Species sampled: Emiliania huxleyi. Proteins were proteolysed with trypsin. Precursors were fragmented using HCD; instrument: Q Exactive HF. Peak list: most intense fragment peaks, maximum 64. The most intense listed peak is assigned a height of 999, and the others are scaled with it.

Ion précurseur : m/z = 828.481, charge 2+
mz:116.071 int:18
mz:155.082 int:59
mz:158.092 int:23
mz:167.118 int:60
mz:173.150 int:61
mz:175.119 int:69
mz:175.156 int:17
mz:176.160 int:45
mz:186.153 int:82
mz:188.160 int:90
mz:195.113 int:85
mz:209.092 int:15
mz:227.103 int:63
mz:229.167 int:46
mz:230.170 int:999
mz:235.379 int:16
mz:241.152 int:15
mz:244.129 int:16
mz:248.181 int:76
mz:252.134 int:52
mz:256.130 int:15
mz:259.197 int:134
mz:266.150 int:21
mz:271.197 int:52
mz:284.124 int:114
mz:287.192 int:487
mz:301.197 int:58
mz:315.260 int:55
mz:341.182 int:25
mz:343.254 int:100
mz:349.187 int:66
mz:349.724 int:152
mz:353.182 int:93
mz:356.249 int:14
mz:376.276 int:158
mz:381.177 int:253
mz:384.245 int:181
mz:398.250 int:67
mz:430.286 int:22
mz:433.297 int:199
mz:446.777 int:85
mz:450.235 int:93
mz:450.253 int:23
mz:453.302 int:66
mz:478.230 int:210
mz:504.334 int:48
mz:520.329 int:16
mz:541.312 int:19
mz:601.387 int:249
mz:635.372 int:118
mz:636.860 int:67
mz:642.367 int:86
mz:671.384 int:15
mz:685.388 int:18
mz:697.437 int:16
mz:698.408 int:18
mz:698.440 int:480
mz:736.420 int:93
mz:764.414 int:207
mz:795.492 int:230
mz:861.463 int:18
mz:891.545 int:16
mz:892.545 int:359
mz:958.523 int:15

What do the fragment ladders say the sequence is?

Precursor record: m/z 828.481 | charge 2+ | neutral mass 1654.947 Da.

The y ions, taken from the C-terminus, build up from water plus a proton (19.018):
y1 376.276: +357.258 = K(+229.16)
y2 433.297: +57.021 = G
y3 504.334: +71.037 = A
y4 601.387: +97.053 = P
y5 698.440: +97.053 = P
y6 795.492: +97.052 = P
y7 892.545: +97.053 = P
Subtract the last y ion from the whole peptide (MH+): 763.41 = a gap, left open

Here is the b series, read from the N-terminus and starting from a proton (1.007):
b1 287.192: +286.185 = G with the terminal +229.16
b2 384.245: +97.053 = P
b ion 635.372: +251.127 = a gap, left open
b ion 764.414: +129.042 = E
b ion 861.463: +97.049 = P
b ion 958.523: +97.060 = P

That gives (tmt)-GP[251.127 Da]EPPPPAGK(tmt); these steps do not settle the rest.

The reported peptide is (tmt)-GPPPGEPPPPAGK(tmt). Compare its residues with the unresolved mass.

PPG accounts for the 251.127 gap (calc. 251.127).
Whole peptide: calculated 1654.945 Da, measured 1654.947.

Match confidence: firm, 99%
Fragment assignments: 155.082 internal PG | 167.118 internal PP-CO | 195.113 internal PP | 209.092 internal EP-H2O | 227.103 internal EP | 230.170 intact tag | 252.134 internal PPG | 259.197 a(1) | 266.150 internal PPA | 284.124 internal PGE | 287.192 b(1) | 349.187 internal PPPG | 356.249 a(2) | 376.276 y(1) | 381.177 internal PPGE | 384.245 b(2) | 398.250 y(6)^2 | 433.297 y(2) | 446.777 y(7)^2 | 453.302 a(3) | 478.230 internal PPPGE | 504.334 y(3) | 601.387 y(4) | 635.372 b(5) | 636.860 y(11)^2 | 685.388 y(12)^2 | 698.440 y(5) | 736.420 a(6) | 764.414 b(6) | 795.492 y(6) | 861.463 b(7) | 892.545 y(7) | 958.523 b(8)